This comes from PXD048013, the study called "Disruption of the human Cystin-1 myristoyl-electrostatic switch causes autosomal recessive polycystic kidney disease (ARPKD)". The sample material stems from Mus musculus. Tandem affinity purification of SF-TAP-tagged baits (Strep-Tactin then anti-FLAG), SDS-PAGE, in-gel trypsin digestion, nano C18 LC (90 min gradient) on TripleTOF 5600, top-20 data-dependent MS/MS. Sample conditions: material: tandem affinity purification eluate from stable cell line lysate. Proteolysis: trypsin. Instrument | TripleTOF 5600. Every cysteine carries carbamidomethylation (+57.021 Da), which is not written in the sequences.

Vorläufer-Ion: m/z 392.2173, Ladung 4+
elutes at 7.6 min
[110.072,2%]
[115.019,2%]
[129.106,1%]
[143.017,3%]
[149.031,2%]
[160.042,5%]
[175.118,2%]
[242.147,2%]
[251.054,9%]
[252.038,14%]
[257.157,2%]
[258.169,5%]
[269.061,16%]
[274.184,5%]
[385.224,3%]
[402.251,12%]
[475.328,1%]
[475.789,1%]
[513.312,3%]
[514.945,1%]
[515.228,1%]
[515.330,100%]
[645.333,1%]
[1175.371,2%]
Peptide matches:
1. NLM(+15.99)QLNLAHNILR (tentative)
Interpreted peaks:
[110.072,2%] = imm H
[115.019,2%] = n/a
[129.106,1%] = n/a
[143.017,3%] = n/a
[149.031,2%] = n/a
[160.042,5%] = n/a
[175.118,2%] = y1+
[242.147,2%] = n/a
[251.054,9%] = n/a
[252.038,14%] = n/a
[257.157,2%] = n/a
[258.169,5%] = y4++
[269.061,16%] = n/a
[274.184,5%] = n/a
[385.224,3%] = n/a
[402.251,12%] = n/a
[475.328,1%] = n/a
[475.789,1%] = y8++
[513.312,3%] = n/a
[514.945,1%] = n/a
[515.228,1%] = n/a
[515.330,100%] = y4+
[645.333,1%] = n/a
[1175.371,2%] = n/a